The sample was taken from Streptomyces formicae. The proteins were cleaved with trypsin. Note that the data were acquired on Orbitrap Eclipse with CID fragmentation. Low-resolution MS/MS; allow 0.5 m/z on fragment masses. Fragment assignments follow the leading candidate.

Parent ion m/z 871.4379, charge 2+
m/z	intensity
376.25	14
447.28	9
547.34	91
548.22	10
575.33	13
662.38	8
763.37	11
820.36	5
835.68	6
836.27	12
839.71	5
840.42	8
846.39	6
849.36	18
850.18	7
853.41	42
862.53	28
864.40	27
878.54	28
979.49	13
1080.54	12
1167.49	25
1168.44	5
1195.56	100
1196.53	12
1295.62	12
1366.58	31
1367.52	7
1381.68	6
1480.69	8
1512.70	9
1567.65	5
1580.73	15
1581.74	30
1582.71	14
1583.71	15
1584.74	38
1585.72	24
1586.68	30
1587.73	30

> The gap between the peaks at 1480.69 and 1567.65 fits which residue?
Spacing 86.96 -> serine (S), residue mass 87.03.

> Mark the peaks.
[(376.25, "b1"), (447.28, "b2"), (547.34, "y4 or a3"), (575.33, "b3"), (763.37, "y6 or b5"), (846.39, "y7-H2O"), (862.53, "parent-H2O^2+"), (864.40, "y7"), (878.54, "b6"), (979.49, "y8 or b7"), (1080.54, "b8 or y9"), (1167.49, "y10"), (1168.44, "y10 iso1"), (1195.56, "b9"), (1196.53, "b9 iso1"), (1295.62, "y11"), (1366.58, "y12"), (1367.52, "y12 iso1"), (1381.68, "b10"), (1480.69, "b11"), (1567.65, "b12")]

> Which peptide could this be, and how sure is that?
[TMTpro]-AAQSTDTTDWVSR
Assignment confidence: 0.99

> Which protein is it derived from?
Lysine--tRNA ligase (lysS, A0A291QD73), residues 2 to 14.